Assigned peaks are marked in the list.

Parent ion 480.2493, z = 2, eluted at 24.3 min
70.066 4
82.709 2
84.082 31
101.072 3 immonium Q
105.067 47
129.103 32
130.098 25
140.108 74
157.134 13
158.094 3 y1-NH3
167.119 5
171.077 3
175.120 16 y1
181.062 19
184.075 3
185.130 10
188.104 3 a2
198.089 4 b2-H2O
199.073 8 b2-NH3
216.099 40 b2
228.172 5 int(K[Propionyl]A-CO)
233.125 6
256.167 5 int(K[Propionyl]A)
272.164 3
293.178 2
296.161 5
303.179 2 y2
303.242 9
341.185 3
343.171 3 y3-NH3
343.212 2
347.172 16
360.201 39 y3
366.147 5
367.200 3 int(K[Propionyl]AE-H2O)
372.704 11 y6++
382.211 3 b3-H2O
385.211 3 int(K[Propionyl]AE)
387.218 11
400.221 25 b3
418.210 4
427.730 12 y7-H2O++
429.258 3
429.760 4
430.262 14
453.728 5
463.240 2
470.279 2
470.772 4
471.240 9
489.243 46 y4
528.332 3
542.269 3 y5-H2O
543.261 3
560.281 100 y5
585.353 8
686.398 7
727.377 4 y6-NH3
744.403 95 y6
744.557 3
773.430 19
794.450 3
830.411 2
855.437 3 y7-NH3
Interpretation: SQK[Propionyl]AEGQR
Match probability: 0.90
PTMs: propionylation on K3 | Formula: C38H66N14O15 | Monoisotopic mass: 958.4832 Da | Bonds covered: 6 of 7 | Taxon: Homo sapiens | Neutral mass: 958.484 Da | Residues whose order the peaks leave open: S1-Q2

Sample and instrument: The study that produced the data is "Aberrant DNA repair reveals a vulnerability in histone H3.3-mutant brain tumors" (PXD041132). The sample is from Homo sapiens. The sample: strain: U2OS; material: cells (histone gel bands from total extract). Proteolysis: trypsin. Instrument: Q Exactive HF, HCD.